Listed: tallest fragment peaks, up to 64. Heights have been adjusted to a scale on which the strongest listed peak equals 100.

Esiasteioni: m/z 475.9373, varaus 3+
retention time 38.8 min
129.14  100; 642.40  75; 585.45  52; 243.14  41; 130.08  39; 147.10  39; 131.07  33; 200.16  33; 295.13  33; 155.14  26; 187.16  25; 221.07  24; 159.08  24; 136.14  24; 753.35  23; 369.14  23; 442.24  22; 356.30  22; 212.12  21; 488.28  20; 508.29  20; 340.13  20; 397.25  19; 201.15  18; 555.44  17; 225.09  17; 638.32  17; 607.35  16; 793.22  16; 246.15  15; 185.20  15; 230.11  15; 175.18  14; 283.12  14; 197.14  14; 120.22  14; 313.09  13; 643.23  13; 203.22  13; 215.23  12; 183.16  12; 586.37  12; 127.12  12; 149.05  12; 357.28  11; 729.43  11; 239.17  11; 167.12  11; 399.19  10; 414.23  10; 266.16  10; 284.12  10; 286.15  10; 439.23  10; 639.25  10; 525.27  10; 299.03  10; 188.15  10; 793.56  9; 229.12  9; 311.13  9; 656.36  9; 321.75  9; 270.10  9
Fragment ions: {"129.14": "y(1)-H2O", "147.10": "y(1)", "183.16": "b(2)-NH3", "200.16": "b(2)", "246.15": "y(2)", "295.13": "b(3)-H2O", "321.75": "y(6)(2+)", "442.24": "b(4)", "488.28": "y(4)", "555.44": "b(5)", "585.45": "y(5)", "586.37": "y(5) isotope", "642.40": "y(6)", "643.23": "y(6) isotope", "656.36": "b(6)"}
Putative peptide: AKIELTQGPNQVK [0.99]
Elemental formula: C62H108N18O20; Theoretical neutral mass: 1424.7987 Da; Error: -6.1 ppm; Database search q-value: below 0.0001; From protein: Uncharacterized protein (AB1Y20_016722, A0AB34IBW7); Observed mass: 1424.790 Da; Order not shown by the fragments: A1-K2, I3-E4, N10-Q11

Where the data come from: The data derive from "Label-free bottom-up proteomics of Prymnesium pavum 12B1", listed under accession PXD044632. Source species: Prymnesium parvum. Experimental condition: strain: 12B1; material: lyophilized cell pellet; extract: tryptic peptides (urea/SDS lysate). Proteins were subjected to digestion with trypsin. Instrument = Orbitrap Fusion; fragmentation = HCD. Fragment m/z values are accurate only to about 0.5.